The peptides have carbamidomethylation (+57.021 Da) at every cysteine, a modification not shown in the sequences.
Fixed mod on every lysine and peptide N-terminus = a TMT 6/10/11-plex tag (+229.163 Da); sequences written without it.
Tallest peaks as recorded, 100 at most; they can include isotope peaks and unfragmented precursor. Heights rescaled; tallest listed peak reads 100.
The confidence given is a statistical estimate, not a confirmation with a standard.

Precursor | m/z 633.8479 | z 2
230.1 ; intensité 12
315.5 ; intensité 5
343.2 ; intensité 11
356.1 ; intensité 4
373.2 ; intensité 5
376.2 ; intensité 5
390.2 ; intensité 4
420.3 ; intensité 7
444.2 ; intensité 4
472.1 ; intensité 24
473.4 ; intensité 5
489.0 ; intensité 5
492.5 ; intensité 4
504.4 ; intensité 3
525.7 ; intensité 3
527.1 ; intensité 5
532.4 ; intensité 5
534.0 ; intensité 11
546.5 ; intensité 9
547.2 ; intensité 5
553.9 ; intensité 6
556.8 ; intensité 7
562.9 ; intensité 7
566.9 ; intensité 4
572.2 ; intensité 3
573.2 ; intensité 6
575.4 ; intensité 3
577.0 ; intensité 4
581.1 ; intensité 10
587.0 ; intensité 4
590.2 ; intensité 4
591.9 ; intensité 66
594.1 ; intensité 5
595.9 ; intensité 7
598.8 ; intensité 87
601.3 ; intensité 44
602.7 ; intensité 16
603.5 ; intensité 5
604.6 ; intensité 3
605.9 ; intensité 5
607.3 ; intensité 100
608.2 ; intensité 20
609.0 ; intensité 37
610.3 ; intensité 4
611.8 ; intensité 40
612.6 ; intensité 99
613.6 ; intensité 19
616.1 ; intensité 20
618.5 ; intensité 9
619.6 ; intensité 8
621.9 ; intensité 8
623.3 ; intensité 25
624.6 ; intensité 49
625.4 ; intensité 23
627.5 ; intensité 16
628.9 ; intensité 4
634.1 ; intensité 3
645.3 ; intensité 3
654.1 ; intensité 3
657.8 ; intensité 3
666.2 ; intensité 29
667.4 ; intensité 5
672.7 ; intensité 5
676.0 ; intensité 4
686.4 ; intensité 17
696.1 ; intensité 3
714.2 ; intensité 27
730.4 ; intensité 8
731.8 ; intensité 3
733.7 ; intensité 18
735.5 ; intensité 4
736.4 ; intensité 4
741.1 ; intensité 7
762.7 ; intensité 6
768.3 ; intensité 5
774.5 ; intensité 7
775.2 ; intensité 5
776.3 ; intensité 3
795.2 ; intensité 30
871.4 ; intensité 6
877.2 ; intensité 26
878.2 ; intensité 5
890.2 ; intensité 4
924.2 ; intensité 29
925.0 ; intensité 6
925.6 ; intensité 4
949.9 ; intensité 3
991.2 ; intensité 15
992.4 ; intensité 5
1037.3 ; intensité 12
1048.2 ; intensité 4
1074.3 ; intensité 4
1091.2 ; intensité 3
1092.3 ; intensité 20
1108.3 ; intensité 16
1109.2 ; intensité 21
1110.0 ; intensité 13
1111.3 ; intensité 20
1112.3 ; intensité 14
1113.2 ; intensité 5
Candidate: LEELYNTR
How sure: 99%
Other possibilities: none close
Modifications: only the fixed ones; Chemical formula: C53[13C]4H92N13[15N]O18; Calculated mass: 1265.6819 Da; Backbone bonds with an ion: 7 of 7; Residues whose order the peaks leave open: none
Assignments:
y5: 666.2
y6: 795.2
y7: 924.2
b1: 343.2
b2: 472.1
b3: 601.3
b4: 714.2
b5: 877.2
b6: 991.2
b7: 1092.3
b7-H2O: 1074.3
a2: 444.2
a3: 573.2
precursor-H2O^2+: 624.6
y5 isotope: 667.4
b5 isotope: 878.2
b6 isotope: 992.4

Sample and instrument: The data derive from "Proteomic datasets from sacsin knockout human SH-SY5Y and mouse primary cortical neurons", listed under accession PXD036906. Sample species: Mus musculus. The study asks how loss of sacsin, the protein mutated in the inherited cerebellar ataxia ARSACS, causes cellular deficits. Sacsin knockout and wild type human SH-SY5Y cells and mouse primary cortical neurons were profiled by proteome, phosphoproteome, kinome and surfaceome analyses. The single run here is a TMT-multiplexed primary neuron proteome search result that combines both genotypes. Proteolytic enzyme: trypsin. Ion dissociation was performed by CID. Low-resolution MS/MS; allow 0.5 m/z on fragment masses.